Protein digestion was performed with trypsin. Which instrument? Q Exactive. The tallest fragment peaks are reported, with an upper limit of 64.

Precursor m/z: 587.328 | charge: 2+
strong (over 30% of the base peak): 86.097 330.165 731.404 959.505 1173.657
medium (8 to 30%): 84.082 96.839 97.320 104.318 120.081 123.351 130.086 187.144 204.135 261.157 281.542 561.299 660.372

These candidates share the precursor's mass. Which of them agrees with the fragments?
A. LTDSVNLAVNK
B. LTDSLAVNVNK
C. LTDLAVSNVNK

C, namely LTDLAVSNVNK.

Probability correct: 0.99
Ions assigned: 261.157 (y2), 561.299 (y5), 660.372 (y6), 731.404 (y7), 959.505 (y9), 330.165 (b3), 130.086 (y1-17), 187.144 (a2), 84.082 (imm. K-17), 86.097 (imm. L/I)